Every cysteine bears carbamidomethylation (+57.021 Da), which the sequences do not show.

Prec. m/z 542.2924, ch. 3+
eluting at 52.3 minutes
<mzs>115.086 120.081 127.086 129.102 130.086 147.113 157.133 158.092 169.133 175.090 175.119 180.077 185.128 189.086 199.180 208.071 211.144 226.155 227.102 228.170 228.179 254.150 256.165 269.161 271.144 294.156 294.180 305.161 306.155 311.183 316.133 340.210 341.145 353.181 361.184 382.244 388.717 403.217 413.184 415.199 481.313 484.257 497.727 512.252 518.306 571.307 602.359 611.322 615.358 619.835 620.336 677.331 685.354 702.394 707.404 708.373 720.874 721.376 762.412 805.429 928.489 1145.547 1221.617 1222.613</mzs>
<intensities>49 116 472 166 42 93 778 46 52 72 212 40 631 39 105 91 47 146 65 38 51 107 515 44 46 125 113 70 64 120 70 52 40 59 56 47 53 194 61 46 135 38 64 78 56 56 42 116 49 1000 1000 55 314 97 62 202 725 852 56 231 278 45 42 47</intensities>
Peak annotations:
120.081	imm(F)
157.133	a2
158.092	y1-NH3
175.119	y1
185.128	b2
227.102	int. PE
228.170	a3
256.165	b3
294.180	int. PPV
305.161	y2-NH3
311.183	int. PGR
388.717	b8-H2O^2+
484.257	b5
518.306	y4
571.307	y10^2+
611.322	y11-NH3^2+
615.358	y5
619.835	y11^2+
620.336	y11^2+ isotope
685.354	y12^2+
702.394	y6
720.874	y13^2+
721.376	y13^2+ isotope
928.489	y8
Best hit: ALAMPGRPESPPVFR
Probability: 0.99
Modifications: none; Chemical formula: C73H117N21O19S; Theoretical neutral mass: 1623.8555 Da; Bond coverage: 9 of 14; Neutral mass: 1623.855 Da

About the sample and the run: Species sampled: Homo sapiens. Conditions of this sample: clinical group: histologically normal; time: adult; material: prostate; extract: basic reversed-phase peptide fractionation; method: basic reversed-phase fractionation, LTQ Orbitrap Elite; fraction: 18. Digestion enzyme: trypsin. Fragmentation type: HCD.